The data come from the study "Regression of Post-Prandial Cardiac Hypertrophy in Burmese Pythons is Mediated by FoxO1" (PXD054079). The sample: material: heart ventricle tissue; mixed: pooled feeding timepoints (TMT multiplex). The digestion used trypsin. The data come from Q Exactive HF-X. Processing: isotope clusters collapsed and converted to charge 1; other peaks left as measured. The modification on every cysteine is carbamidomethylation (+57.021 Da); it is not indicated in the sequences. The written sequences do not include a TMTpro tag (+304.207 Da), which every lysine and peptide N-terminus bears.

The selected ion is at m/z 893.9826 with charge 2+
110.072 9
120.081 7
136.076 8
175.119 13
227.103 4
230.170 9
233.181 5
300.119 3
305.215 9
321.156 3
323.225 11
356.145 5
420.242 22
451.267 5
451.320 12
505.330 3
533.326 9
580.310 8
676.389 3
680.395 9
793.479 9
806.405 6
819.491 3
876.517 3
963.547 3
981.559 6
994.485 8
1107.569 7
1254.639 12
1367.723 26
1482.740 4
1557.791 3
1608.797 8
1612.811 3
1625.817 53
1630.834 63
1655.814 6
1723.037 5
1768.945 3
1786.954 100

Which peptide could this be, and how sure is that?
* DIFLTSPEELYR - 99%

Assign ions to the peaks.
imm. F (120.081) | imm. Y (136.076) | y1+ (175.119) | intact tag (305.215) | y2-NH3+ (321.156) | int. PEE (356.145) | b1+ (420.242) | y3+ (451.267) | a2+ (505.330) | b2+ (533.326) | y4+ (580.310) | b3+ (680.395) | b4+ (793.479) | y6+ (806.405) | b5-H2O+ (876.517) | b6-H2O+ (963.547) | b6+ (981.559) | y8+ (994.485) | y9+ (1107.569) | y10+ (1254.639) | y11+ (1367.723) | precursor+ (1786.954)

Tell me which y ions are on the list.
y1, y3, y4, y6, y8, y9, y10 and y11.

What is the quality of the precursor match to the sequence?
By calculation the m/z is 893.9810, which means an error of +1.8 ppm.

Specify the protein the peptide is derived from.
Activator of 90 kDa heat shock protein ATPase homolog 1 (AHSA1, A0A9F2QZ96), residues 215 to 226.